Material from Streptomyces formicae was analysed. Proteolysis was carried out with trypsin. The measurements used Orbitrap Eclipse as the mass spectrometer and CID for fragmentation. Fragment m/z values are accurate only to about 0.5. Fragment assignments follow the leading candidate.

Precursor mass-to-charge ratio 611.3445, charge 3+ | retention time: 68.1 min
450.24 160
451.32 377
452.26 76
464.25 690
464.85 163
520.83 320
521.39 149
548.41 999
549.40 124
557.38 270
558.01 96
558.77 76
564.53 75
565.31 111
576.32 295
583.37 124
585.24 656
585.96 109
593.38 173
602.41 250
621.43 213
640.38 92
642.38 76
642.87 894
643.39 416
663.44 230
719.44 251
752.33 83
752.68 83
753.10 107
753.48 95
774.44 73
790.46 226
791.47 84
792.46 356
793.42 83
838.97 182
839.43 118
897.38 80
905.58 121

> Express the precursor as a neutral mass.
(m/z − 1.00728) × 3 = 1831.012 Da.

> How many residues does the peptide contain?
It contains 10 residues.

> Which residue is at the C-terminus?
Lysine, written K.

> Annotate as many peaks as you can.
- 451.32: y1 +K[TMTpro]
- 548.41: y2 +P
- 663.44: y3 +D
- 792.46: y4 +E
- 905.58: y5 +I
- 557.38: y7++ +AH
- 719.44: b3 +[TMTpro]-WVE
- 790.46: b4 +A
- 464.25: b5++ +H
- 520.83: b6++ +I
- 585.24: b7++ +E
- 642.87: b8++ +D
- 774.44: y4-H2O
- 576.32: b7-H2O++
- 452.26: y1 isotope
- 549.40: y2 isotope
- 791.47: b4 isotope
- 793.42: y4 isotope

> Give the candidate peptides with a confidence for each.
[TMTpro]-WVEAHIEDPK[TMTpro]
Confidence: 0.99

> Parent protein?
Sulfurtransferase (KY5_3789c, A0A291QBE7), residues 12 to 21.

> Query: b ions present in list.
b3, b4, b5, b6, b7 and b8.

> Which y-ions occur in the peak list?
y1, y2, y3, y4, y5 and y7.

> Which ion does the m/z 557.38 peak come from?
The ion at m/z 557.38 is y7++, corresponding to the last 7 residues (AHIEDPK), charge 2+.